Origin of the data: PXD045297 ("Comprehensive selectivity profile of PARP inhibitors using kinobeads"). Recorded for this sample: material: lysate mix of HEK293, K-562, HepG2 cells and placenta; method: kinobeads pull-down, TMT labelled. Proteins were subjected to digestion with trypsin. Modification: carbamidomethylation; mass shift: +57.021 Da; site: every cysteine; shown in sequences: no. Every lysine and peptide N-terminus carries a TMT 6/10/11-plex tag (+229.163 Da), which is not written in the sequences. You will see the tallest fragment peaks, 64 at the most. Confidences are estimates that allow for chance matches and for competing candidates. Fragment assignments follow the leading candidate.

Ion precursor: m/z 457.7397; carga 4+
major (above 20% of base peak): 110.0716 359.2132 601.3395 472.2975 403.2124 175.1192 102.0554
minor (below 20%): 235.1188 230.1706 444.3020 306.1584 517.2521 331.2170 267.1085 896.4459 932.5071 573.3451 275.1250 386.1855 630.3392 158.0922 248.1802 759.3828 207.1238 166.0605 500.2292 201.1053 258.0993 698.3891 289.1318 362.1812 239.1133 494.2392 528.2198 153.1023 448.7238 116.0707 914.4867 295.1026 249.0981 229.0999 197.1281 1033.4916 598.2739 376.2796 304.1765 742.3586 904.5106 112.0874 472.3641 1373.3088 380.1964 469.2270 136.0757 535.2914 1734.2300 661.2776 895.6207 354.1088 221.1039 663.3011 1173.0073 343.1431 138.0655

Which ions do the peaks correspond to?
y1 +R = 175.1192, y2 +M = 306.1584, y3 +P = 403.2124, y4 +N = 517.2521, y5 +L = 630.3392, y6 +E = 759.3828, y6^2 = 380.1964, y7 +H = 896.4459, y7^2 = 448.7238, y8 +H = 1033.4916, b1 +E = 359.2132, b2 +I = 472.2975, b3 +E = 601.3395, b4 +P = 698.3891, b6 +PH = 932.5071, b7^2 +H = 535.2914, y1-NH3 = 158.0922, y2-NH3 = 289.1318, y3-NH3 = 386.1855, y4-NH3 = 500.2292, y6-NH3 = 742.3586, b6-H2O = 914.4867, a1 = 331.2170, a2 = 444.3020, a3 = 573.3451, a6 = 904.5106, internal PM-CO = 201.1053, internal PH-CO = 207.1238, internal PM = 229.0999, internal PH = 235.1188, internal HE-CO = 239.1133, internal HE-H2O = 249.0981, internal HE = 267.1085, internal HH = 275.1250, internal NPM = 343.1431, internal HELN = 494.2392, internal PPHHE = 598.2739, imm(E) = 102.0554, imm(H) = 110.0716, imm(R-NH3) = 112.0874, intact tag = 230.1706

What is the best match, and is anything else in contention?
EIEPPHHELNPMR
Assignment confidence: very strong, 99%

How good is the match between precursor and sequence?
Using the theoretical m/z of 457.7398, one obtains an error of -0.2 ppm.